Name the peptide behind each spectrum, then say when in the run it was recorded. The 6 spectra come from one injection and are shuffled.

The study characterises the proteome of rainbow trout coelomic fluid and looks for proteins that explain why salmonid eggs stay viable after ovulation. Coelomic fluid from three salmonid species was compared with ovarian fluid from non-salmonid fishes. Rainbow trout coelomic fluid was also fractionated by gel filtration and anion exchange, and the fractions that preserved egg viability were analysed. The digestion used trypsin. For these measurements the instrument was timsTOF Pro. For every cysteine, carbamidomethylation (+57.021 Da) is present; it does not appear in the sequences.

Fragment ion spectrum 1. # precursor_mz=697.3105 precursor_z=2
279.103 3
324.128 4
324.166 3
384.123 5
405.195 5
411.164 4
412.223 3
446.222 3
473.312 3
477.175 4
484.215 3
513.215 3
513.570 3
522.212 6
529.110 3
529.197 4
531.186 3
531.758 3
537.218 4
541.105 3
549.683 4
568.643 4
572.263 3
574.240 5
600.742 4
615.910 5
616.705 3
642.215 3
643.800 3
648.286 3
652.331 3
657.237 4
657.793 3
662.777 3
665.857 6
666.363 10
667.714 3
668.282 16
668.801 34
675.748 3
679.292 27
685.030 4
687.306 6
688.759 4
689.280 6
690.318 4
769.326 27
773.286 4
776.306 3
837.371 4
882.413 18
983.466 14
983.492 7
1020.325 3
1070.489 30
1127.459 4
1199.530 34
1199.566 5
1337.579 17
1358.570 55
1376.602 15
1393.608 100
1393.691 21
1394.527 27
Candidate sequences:
#1 GHESTITECGFR (confidence 0.99)
Annotated peaks: b3 = 324.128 | b4 = 411.164 | y4-NH3 = 522.212 | y5 = 668.282 | y11 2+ = 668.801 | y6 = 769.326 | b8-H2O = 837.371 | y7 = 882.413 | y8 = 983.466 | y9 = 1070.489 | y10 = 1199.530 | precursor = 1393.608
RT: 20.4 min

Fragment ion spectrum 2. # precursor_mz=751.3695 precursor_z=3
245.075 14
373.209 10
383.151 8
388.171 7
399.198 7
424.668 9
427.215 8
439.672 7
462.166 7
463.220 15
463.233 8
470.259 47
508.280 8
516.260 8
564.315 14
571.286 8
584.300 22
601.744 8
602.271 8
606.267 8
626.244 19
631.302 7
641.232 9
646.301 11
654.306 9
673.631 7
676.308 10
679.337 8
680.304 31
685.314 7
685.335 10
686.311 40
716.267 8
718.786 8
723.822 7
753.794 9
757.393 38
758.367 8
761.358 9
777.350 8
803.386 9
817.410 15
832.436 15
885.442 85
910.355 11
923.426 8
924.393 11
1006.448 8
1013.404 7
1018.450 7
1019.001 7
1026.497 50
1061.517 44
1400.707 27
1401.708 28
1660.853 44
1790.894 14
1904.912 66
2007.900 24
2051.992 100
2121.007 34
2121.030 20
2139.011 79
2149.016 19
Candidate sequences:
#1 LSFDEFLNCLKPGFNPPEK (confidence 0.99)
Annotated peaks: int. DE = 245.075 | y3 = 373.209 | b4 = 463.220 | y4 = 470.259 | int. NCLK = 516.260 | y5 = 584.300 | y13 2+ = 757.393 | y8 = 885.442 | y17 2+ = 1026.497 | y18-NH3 2+ = 1061.517 | y12 = 1400.707 | y12 isotope = 1401.708 | y14 = 1660.853 | y16 = 1904.912 | y17 = 2051.992 | y18-H2O = 2121.007 | y18 = 2139.011
RT: 87.4 min

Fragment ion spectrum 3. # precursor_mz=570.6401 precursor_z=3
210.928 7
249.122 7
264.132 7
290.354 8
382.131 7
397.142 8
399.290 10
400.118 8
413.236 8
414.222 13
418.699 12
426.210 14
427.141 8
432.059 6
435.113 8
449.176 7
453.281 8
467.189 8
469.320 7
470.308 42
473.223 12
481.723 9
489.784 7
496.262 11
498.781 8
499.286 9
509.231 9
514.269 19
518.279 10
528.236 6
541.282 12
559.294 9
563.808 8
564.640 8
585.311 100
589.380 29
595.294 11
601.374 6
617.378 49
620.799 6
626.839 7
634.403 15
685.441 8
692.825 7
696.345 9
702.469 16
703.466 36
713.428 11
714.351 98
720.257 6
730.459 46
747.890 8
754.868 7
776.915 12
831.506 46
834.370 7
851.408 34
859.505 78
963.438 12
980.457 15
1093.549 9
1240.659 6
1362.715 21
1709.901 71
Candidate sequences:
#1 RVTLFLEHEATTHR (confidence 0.99)
Annotated peaks: y4-NH3 2+ = 249.122 | y7 2+ = 426.210 | b4-NH3 = 453.281 | int. EHEA = 467.189 | b4 = 470.308 | y8-H2O 2+ = 481.723 | b8-H2O 2+ = 489.784 | y4-H2O = 496.262 | b8 2+ = 498.781 | b8 2+ isotope = 499.286 | y4 = 514.269 | precursor-H2O 3+ = 564.640 | y5 = 585.311 | a5 = 589.380 | b5 = 617.378 | y10 2+ = 620.799 | y6-H2O = 696.345 | a6 = 702.469 | b6-NH3 = 713.428 | y6 = 714.351 | b6 = 730.459 | a7 = 831.506 | y7-NH3 = 834.370 | y7 = 851.408 | b7 = 859.505 | y8-NH3 = 963.438 | y8 = 980.457 | y9 = 1093.549 | precursor = 1709.901
RT: 26.2 min

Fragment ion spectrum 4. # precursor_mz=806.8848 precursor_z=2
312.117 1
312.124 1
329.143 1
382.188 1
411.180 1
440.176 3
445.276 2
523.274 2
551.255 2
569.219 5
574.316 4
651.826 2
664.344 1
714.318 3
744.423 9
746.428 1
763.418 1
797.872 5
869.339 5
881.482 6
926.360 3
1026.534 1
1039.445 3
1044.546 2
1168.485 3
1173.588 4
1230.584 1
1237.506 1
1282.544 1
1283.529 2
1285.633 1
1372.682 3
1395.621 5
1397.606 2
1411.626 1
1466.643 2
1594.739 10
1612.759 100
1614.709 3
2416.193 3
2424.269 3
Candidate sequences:
#1 (pyro)-QEAQEYHGIENLAK (confidence 0.99)
Annotated peaks: b3 = 312.117 | int. EAQ = 329.143 | b4 = 440.176 | y4 = 445.276 | b5 = 569.219 | y5 = 574.316 | y7 = 744.423 | precursor-H2O 2+ = 797.872 | b7 = 869.339 | y8 = 881.482 | b8 = 926.360 | y9-H2O = 1026.534 | b9 = 1039.445 | y9 = 1044.546 | b10 = 1168.485 | y10 = 1173.588 | y12 = 1372.682 | b12 = 1395.621 | b13 = 1466.643 | precursor = 1612.759
RT: 46.1 min

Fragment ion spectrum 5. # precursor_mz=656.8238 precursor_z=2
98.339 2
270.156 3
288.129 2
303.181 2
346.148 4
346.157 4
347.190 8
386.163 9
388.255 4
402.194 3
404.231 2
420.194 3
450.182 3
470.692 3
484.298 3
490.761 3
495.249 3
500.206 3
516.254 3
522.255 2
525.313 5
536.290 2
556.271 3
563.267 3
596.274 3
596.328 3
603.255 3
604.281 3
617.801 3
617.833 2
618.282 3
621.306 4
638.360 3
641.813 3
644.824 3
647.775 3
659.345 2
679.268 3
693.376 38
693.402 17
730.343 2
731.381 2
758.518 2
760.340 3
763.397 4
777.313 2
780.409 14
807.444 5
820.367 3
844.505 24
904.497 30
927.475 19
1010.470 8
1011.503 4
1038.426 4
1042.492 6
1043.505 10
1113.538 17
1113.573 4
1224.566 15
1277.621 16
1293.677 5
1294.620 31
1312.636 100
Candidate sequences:
#1 AQADFSPGHQVR (confidence 0.99)
Annotated peaks: y6 2+ = 347.190 | b4 = 386.163 | int. PGHQ = 420.194 | y5 = 596.328 | y11 2+ = 621.306 | y6 = 693.376 | y7-NH3 = 763.397 | y7 = 780.409 | y8 = 927.475 | y9 = 1042.492 | y10 = 1113.538 | y11-NH3 = 1224.566 | precursor = 1312.636
RT: 13.9 min

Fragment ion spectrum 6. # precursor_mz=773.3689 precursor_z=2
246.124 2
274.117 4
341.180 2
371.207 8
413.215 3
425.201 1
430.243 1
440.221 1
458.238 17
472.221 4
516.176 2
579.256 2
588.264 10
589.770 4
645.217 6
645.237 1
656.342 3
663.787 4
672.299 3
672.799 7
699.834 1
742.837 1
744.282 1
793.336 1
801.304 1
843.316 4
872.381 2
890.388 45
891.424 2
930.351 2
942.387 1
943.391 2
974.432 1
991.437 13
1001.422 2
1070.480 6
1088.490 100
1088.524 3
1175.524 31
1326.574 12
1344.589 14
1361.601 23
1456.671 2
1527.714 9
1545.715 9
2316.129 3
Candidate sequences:
#1 AIWSPTPECEEVK (confidence 0.99)
Annotated peaks: int. WS-CO = 246.124 | int. WS = 274.117 | b3 = 371.207 | int. PTPE = 425.201 | a4 = 430.243 | b4 = 458.238 | int. WSPT = 472.221 | int. PECE = 516.176 | y10-H2O 2+ = 579.256 | y10 2+ = 588.264 | int. PECEE = 645.217 | b6 = 656.342 | y11-H2O 2+ = 672.299 | int. PECEEV = 744.282 | y6 = 793.336 | y7-H2O = 872.381 | y7 = 890.388 | y8 = 991.437 | y9-H2O = 1070.480 | y9 = 1088.490 | y10 = 1175.524 | y11 = 1361.601 | y12-H2O = 1456.671 | precursor = 1545.715
RT: 48.6 min